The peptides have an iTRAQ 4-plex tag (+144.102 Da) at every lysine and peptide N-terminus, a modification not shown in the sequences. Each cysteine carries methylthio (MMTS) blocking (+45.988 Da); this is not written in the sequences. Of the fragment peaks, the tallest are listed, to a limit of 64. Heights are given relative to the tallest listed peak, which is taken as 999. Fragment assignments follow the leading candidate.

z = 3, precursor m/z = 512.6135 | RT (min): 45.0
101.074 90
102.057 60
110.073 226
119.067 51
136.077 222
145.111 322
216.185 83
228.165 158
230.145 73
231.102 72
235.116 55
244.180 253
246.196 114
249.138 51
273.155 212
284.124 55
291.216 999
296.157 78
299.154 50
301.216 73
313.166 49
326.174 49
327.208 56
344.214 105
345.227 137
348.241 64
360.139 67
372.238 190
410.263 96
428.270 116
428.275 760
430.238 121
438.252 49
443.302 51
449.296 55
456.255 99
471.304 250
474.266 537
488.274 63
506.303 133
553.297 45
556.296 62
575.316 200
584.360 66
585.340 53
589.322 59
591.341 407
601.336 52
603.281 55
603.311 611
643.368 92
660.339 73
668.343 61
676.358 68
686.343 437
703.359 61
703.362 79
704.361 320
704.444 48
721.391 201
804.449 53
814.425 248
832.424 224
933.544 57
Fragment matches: y1 at 291.216, y2 at 428.275, y3 at 591.341, y6 at 933.544, b1 at 244.180, b2 at 345.227, b3 at 474.266, b4 at 603.311, b5 at 704.361, b6 at 832.424, y2-H2O at 410.263, b3-H2O at 456.255, b5-H2O at 686.343, a1 at 216.185, a4 at 575.316, internal-TEE at 360.139, Imm-E at 102.057, Imm-H at 110.073, Imm-Y at 136.077, whole tag at 145.111
Peptide call: VTEETQIYHK
Reliability: 99%
Elemental formula: C63[13C]6H110N16[15N]2O21; Precursor error: -3.1 ppm; Intensity explained: 61%; Order not shown by the fragments: none

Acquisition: Organism(s): Acidithiobacillus ferrooxidans ATCC 53993. Conditions of this sample: strain: ATCC 53993; material: cells; itraq mix: control (114), adapted to 100 mM CdSO4 (115), 60 min shock in 75 mM CdSO4 (116). Digest: trypsin. MS/MS acquired on TripleTOF 5600.